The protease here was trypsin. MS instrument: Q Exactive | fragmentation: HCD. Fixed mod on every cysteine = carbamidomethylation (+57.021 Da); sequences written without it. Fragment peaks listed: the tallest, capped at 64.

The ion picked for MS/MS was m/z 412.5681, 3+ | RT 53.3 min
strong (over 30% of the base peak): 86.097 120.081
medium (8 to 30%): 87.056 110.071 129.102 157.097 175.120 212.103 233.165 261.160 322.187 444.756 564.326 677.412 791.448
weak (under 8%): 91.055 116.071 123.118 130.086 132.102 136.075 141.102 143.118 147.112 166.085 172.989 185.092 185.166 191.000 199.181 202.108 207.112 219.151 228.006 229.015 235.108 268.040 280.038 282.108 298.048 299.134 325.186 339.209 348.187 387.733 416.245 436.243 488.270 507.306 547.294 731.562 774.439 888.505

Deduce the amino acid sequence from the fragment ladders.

For the precursor at m/z 412.5681 in charge state 3+, the neutral mass is 1234.682 Da.

For the y series, read from the C-terminus and start from water plus a proton (19.018):
y1 175.120: +156.102 = R
y2 322.187: +147.067 = F
y? 564.326: +242.139 = maybe E + L/I, or K + N; order not shown
y? 677.412: +113.086 = L/I
y? 791.448: +114.036 = N
y? 888.505: +97.057 = P
Beyond the last y ion, up to the whole peptide (MH+): 347.18 = a gap, not read here

Take a proton (1.007) as the start and read the b series from the N-terminus:
b2 261.160: +260.153 = maybe F + L/I; order not shown
b3 348.187: +87.027 = S

These steps get as far as <gap 260.153>SPNL<gap 242.139>FR, leaving the gaps open. Any L could be I.

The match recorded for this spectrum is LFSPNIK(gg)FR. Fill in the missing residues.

260.153 Da is LF, whose residues add up to 260.152.
242.139 Da is K(gg), whose residues add up to 242.138.
The whole peptide comes to 1234.682 Da, against 1234.682 measured.

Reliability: high, 99%
What each peak is: 86.097 = L/I immonium | 120.081 = F immonium | 444.756 = y6(2+) | 322.187 = y2 | 233.165 = a2 | 564.326 = y3 | 677.412 = y4 | 791.448 = y5 | 87.056 = N immonium | 175.120 = y1 | 157.097 = internal SP-CO | 261.160 = b2 | 212.103 = internal PN | 207.112 = internal FS-CO | 436.243 = y6-NH3(2+) | 488.270 = y7(2+) | 339.209 = y4(2+) | 235.108 = internal FS | 185.092 = internal SP | 888.505 = y6 | 348.187 = b3 | 547.294 = y3-NH3 | 774.439 = y5-NH3 | 299.134 = internal SPN | 325.186 = internal PNI